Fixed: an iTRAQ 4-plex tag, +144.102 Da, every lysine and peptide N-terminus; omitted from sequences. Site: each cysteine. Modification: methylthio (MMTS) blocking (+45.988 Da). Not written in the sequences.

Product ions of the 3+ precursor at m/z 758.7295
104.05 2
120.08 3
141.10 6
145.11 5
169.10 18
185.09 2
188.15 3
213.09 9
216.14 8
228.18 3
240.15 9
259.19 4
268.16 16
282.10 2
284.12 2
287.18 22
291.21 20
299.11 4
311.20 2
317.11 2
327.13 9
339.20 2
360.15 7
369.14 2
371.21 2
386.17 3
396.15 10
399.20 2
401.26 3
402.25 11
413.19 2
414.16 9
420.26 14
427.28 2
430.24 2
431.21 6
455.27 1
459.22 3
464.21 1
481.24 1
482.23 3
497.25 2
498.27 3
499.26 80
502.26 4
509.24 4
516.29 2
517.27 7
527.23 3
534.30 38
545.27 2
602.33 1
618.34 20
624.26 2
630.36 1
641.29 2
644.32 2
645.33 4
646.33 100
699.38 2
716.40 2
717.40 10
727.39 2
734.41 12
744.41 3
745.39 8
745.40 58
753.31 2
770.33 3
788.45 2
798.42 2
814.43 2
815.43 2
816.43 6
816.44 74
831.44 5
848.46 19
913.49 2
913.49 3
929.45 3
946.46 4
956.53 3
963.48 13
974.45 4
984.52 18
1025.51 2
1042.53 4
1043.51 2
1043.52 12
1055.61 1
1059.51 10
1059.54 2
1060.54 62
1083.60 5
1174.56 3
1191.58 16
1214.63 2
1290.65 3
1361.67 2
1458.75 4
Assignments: 104.05 imm. M | 120.08 imm. F | 141.10 AP-CO internal | 145.11 cleaved tag | 169.10 AP internal | 188.15 a(1) | 213.09 PD internal | 216.14 b(1) | 259.19 a(2) | 268.16 VAP internal | 284.12 APD internal | 287.18 b(2) | 291.21 y(1) | 317.11 DNS internal | 327.13 PDN internal | 339.20 VAPA internal | 360.15 PDF internal | 399.20 PAVM internal | 402.25 y(2)-H2O | 414.16 PDNS internal | 420.26 y(2) | 459.22 PDFV internal | 499.26 b(4) | 516.29 y(3)-H2O | 517.27 y(3)-NH3 | 534.30 y(3) | 618.34 a(5) | 630.36 y(4)-NH3 | 641.29 PDNSIN internal | 646.33 b(5) | 716.40 y(5)-H2O | 717.40 a(6) | 727.39 b(6)-H2O | 734.41 y(5) | 745.40 b(6) | 798.42 b(7)-H2O | 816.44 b(7) | 831.44 y(6)-NH3 | 848.46 y(6) | 913.49 b(8) | 946.46 y(7)-NH3 | 956.53 a(9) | 963.48 y(7) | 984.52 b(9) | 1042.53 y(8)-H2O | 1043.51 y(8)-NH3 | 1060.54 y(8) | 1083.60 b(10) | 1174.56 y(9)-NH3 | 1191.58 y(9) | 1214.63 b(11) | 1290.65 y(10) | 1361.67 y(11) | 1458.75 y(12)
Top hit: AAPDFVAPAVMPDNSINEK 99%
Calculated monoisotopic mass: 2273.1606 Da
Mass error: +2.7 ppm
Explained intensity: 83%
Backbone bonds with an ion: 16 of 18
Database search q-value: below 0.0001
Source protein: Thioredoxin peroxidase (DN052_02080, A0A2W1KHJ0)
Measured neutral mass: 2273.167 Da

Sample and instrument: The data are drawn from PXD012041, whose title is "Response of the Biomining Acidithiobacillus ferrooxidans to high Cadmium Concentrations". The sample analysed here came from Acidithiobacillus ferrooxidans ATCC 53993. Recorded for this sample: strain: ATCC 53993; material: cells; itraq mix: control (114), adapted to 100 mM CdSO4 (115), 60 min shock in 75 mM CdSO4 (116). Digestion enzyme: trypsin. The peptides were measured on TripleTOF 5600.